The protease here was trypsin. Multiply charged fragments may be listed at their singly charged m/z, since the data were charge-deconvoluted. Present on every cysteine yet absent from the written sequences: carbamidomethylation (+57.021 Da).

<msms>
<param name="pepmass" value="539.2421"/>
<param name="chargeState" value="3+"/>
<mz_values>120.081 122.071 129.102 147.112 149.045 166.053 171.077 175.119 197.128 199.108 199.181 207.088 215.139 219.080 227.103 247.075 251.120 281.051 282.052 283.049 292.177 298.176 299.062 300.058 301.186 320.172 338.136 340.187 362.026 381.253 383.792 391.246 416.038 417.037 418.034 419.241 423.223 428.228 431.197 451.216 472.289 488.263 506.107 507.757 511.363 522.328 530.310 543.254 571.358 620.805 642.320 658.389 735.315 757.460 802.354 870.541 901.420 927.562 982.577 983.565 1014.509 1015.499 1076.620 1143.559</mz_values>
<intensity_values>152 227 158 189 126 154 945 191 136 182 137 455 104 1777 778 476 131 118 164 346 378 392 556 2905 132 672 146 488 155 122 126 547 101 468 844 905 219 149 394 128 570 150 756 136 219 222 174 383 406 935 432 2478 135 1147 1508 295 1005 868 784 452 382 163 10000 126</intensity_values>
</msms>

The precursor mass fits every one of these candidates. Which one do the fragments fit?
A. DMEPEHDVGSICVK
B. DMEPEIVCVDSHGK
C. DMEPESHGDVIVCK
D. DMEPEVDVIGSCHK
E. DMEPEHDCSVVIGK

Option B. b and y ions matched in the spectrum: 7 for A, 13 for B, 7 for C, 7 for D and 7 for E.

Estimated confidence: secure
Peaks accounted for: y1 +K = 147.11, y4 +SHG = 428.23, y5 +D = 543.25, y6 +V = 642.32, y7 +C = 802.35, y8 +V = 901.42, y8++ = 451.22, y9 +I = 1014.51, y9++ = 507.76, y10 +E = 1143.56, y11++ +P = 620.81, b2 +DM = 247.08, b13++ = 735.32, y1-H2O = 129.10, a2 = 219.08